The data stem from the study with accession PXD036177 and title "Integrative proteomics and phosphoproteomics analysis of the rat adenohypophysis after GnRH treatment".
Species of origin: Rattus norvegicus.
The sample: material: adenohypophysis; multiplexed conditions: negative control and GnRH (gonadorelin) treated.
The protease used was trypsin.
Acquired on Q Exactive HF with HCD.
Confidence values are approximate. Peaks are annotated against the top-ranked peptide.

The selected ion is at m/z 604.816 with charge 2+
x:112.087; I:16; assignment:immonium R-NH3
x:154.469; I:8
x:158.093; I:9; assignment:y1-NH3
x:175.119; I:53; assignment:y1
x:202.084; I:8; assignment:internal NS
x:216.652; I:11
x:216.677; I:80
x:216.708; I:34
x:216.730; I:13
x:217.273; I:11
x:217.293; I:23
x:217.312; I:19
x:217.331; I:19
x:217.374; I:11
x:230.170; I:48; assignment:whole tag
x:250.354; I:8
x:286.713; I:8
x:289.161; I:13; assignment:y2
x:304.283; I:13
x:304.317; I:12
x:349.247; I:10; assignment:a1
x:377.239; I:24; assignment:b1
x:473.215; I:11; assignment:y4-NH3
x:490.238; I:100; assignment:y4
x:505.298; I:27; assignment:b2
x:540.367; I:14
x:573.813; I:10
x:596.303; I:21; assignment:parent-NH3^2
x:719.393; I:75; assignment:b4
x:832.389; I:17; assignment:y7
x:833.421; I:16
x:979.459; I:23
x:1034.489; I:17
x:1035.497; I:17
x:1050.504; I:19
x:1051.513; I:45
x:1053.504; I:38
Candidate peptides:
- (+229.16)-FQVDNSNR	99%
Mods: a TMT 6/10/11-plex tag on the N-terminus | Explained intensity: 48% | Backbone bonds with an ion: 5 of 7 | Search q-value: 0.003 | Measured neutral mass: 1207.617 Da | Order not fixed by the main ion series: V3-D4, N5-S6